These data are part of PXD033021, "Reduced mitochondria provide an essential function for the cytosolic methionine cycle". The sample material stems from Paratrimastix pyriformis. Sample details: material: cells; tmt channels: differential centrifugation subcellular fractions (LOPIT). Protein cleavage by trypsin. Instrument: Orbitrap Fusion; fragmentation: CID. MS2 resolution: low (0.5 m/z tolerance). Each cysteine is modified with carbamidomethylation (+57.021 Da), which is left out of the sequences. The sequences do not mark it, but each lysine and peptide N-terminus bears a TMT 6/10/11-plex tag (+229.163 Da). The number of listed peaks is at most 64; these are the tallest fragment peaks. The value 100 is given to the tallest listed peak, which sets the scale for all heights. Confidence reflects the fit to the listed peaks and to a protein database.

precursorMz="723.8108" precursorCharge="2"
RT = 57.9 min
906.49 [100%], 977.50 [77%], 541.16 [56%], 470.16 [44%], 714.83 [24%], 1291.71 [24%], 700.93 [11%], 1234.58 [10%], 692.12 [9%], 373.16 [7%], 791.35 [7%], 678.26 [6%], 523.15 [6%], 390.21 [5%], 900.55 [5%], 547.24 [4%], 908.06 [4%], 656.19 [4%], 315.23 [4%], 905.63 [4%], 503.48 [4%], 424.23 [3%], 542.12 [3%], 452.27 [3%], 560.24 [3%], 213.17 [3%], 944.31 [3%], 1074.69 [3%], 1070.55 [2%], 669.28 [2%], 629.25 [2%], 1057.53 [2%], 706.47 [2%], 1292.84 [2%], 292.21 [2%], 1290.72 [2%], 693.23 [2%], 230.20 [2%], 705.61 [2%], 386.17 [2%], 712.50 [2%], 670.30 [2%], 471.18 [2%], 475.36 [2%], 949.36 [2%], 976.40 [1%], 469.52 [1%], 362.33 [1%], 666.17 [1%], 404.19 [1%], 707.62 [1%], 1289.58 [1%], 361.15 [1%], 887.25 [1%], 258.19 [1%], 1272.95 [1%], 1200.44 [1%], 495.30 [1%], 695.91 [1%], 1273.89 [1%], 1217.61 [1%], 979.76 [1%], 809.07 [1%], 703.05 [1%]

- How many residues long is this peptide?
  It contains 11 residues.

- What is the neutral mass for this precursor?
  The m/z less the proton mass (1.00728), all multiplied by 2, is 1445.607 Da.

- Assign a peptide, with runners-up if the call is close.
  * CLGCADAPCGH [99%]

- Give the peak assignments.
  213.17	y2
373.16	y3
470.16	y4
541.16	y5
656.19	y6
944.31	y9
1057.53	y10
390.21	b1
503.48	b2
560.24	b3
791.35	b5
906.49	b6
977.50	b7
1074.69	b8
1234.58	b9
1291.71	b10
452.27	y4-H2O
523.15	y5-H2O
692.12	a4
714.83	p-H2O²⁺
471.18	y4 M+1
542.12	y5 M+1
1292.84	b10 M+1